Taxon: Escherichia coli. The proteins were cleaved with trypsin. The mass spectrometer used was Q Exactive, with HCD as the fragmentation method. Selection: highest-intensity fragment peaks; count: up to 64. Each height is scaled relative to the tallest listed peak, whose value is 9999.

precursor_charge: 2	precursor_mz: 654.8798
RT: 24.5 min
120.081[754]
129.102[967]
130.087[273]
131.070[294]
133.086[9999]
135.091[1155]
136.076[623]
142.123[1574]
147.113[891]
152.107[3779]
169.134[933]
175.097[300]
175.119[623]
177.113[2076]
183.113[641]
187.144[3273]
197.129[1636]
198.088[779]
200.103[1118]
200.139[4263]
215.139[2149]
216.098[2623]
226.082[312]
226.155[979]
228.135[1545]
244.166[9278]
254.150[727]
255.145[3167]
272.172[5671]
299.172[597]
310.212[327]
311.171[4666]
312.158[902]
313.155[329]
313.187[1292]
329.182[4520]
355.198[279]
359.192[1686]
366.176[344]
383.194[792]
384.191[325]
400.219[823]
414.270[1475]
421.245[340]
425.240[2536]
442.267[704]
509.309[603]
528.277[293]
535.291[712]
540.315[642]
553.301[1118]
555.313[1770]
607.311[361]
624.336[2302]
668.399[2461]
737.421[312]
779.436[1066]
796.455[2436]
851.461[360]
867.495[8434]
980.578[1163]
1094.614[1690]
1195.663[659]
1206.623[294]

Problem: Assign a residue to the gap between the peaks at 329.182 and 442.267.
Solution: The gap equals 113.085 and corresponds to leucine or isoleucine (L/I), which has a residue mass of 113.084.

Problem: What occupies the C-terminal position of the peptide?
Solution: Lysine, written K.

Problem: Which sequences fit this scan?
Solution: ITNIAQLK[Crotonyl]DPK
Est. probability: 99%
Alternatives: n/a

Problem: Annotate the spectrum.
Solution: y1-H2O = 129.102 | y1-NH3 = 130.087 | y1 = 147.113 | a2 = 187.144 | b2-H2O = 197.129 | int TN-H2O = 198.088 | int AQ = 200.103 | int NI-CO = 200.139 | b2 = 215.139 | int TN = 216.098 | y2-H2O = 226.155 | int NI = 228.135 | y2 = 244.166 | int NIA = 299.172 | int LK[Crotonyl] = 310.212 | b3-H2O = 311.171 | b3-NH3 = 312.158 | int IAQ = 313.187 | b3 = 329.182 | y3 = 359.192 | int TNIA = 400.219 | a4 = 414.270 | b4-NH3 = 425.240 | b4 = 442.267 | int AQLK[Crotonyl] = 509.309 | int QLK[Crotonyl]D = 553.301 | y4 = 555.313 | b6-NH3 = 624.336 | y5 = 668.399 | b7-NH3 = 737.421 | y6-NH3 = 779.436 | y6 = 796.455 | y7 = 867.495 | y8 = 980.578 | y9 = 1094.614 | y10 = 1195.663

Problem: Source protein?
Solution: Glycine betaine/proline betaine-binding periplasmic protein (proX, P0AFM3), residues 129 to 139.

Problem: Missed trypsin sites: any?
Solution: The peptide contains none.

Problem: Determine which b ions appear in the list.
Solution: b2, b3 and b4.

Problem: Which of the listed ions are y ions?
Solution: y1, y2, y3, y4, y5, y6, y7, y8, y9 and y10.